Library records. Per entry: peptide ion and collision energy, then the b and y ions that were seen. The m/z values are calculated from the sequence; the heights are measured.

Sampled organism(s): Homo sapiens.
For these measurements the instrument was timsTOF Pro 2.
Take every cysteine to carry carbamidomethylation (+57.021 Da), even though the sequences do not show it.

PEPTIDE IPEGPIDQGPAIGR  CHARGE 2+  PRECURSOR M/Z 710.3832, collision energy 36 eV
-----
(345.224 358) = y3
(416.262 642) = y4
(513.314 402) = y5
(570.336 415) = y6
(607.345 249) = b6
(698.394 493) = y7
(722.372 336) = b7
(813.421 393) = y8
(850.430 410) = b8
(907.452 292) = b9
(1023.558 301) = y10
(1080.580 1000) = y11
(1209.622 240) = y12
-----

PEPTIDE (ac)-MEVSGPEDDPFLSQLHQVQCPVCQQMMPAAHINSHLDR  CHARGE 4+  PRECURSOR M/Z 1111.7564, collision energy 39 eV
-----
(303.101 737) = b2
(402.169 581) = b3
(489.201 1000) = b4
(546.223 279) = b5
(643.276 380) = b6
(976.938 737) = b17++
(1052.995 497) = y18++
(1348.593 615) = b23++
-----

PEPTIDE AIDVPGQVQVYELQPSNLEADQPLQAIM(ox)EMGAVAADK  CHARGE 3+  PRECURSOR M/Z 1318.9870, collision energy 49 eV
-----
(300.155 865) = b3
(399.224 436) = b4
(404.214 834) = y4
(496.277 607) = b5
(631.341 749) = y7
(762.381 1000) = y8
(780.425 656) = b8
(908.484 313) = b9
(1007.552 638) = b10
(1170.615 442) = b11
(1412.742 515) = b13
(1540.801 362) = b14
-----

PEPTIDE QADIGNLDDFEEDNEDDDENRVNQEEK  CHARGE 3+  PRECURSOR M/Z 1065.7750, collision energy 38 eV
-----
(315.130 739) = b3
(428.214 892) = b4
(989.399 919) = y16++
(1016.512 423) = y8
(1053.920 667) = y17++
(1218.527 838) = b11
(1242.481 838) = y20++
(1384.556 1000) = y23++
-----

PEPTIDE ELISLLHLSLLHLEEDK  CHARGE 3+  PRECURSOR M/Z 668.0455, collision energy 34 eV
-----
(262.140 181) = y2
(391.182 286) = y3
(520.225 1000) = y4
(542.288 524) = y9++
(633.309 504) = y5
(667.359 911) = y11++
(685.414 423) = b12++
(723.901 520) = y12++
(770.368 294) = y6
(780.443 427) = y13++
(806.477 343) = b7
(823.959 504) = y14++
(880.501 439) = y15++
(883.452 206) = y7
(1006.593 323) = b9
(1083.568 302) = y9
(1196.652 311) = y10
(1333.711 169) = y11
-----

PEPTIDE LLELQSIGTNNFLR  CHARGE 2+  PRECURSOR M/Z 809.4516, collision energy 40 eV
-----
(227.175 107) = b2
(288.203 75) = y2
(356.218 434) = b3
(435.271 117) = y3
(469.302 243) = b4
(549.314 78) = y4
(597.361 128) = b5
(663.357 66) = y5
(684.393 48) = b6
(764.405 221) = y6
(797.477 57) = b7
(821.426 1000) = y7
(854.498 65) = b8
(934.510 247) = y8
(955.546 37) = b9
(1021.543 419) = y9
(1149.601 264) = y10
(1262.685 127) = y11
(1330.700 63) = b12
(1391.728 68) = y12
-----

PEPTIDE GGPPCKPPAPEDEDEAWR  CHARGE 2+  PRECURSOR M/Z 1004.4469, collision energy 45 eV
-----
(469.186 698) = b5
(561.278 591) = y4
(597.281 665) = b6
(694.334 1000) = b7
(805.348 510) = y6
(1411.612 383) = y12
-----

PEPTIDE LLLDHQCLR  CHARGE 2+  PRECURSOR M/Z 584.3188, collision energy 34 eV
-----
(448.234 1000) = y3
(455.286 951) = b4
(576.292 412) = y4
(592.345 808) = b5
(713.351 709) = y5
(720.404 324) = b6
(828.378 483) = y6
(941.462 544) = y7
(1054.546 231) = y8
-----

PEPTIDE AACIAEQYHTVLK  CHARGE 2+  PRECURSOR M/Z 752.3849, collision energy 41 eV
-----
(260.197 90) = y2
(303.112 1000) = b3
(416.196 226) = b4
(460.313 255) = y4
(487.233 334) = b5
(597.372 239) = y5
(616.276 329) = b6
(744.334 386) = b7
(760.435 188) = y6
(888.494 179) = y7
(907.398 155) = b8
(1017.536 266) = y8
(1088.573 293) = y9
(1201.658 231) = y10
(1357.657 215) = b12
-----

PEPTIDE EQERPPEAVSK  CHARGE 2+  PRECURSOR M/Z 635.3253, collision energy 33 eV
-----
(234.145 570) = y2
(258.108 1000) = b2
(333.213 563) = y3
(404.250 748) = y4
(543.252 689) = b4
(727.398 778) = y7
(737.358 629) = b6
(866.400 933) = b7
(937.437 645) = b8
(1012.542 548) = y9
(1036.506 430) = b9
-----

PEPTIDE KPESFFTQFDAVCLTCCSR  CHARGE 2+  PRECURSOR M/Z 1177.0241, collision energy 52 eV
-----
(422.182 643) = y3
(582.212 310) = y4
(589.298 1000) = b5
(683.260 381) = y5
(736.366 365) = b6
(796.344 810) = y6
(837.414 532) = b7
(956.375 87) = y7
(965.473 825) = b8
(1112.541 71) = b9
(1227.568 278) = b10
(1241.507 619) = y10
(1298.605 651) = b11
(1388.576 492) = y11
-----